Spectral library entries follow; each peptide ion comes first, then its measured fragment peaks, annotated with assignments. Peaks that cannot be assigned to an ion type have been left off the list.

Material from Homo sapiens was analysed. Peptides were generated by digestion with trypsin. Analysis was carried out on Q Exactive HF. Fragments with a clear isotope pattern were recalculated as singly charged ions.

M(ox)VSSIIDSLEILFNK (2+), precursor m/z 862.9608
> 219.1155	999 "a2"
> 247.1098	525 "b2"
> 1191.6565	385 "y10"
> 521.3066	361 "y4"
> 334.1408	245 "b3"
> 261.1550	206 "y2"
> 1478.8126	204 "y13"
> 270.1431	193 "b3-CH4SO"
> 408.2221	179 "y3"
> 634.3912	179 "y5"
> 403.1618	150 "b4-H2O"
> 1078.5753	113 "y9"
> 445.1878	101 "int DSLE"
> 516.2472	87 "b5-H2O"
> 763.4268	74 "y6"
Estimated probability: 99%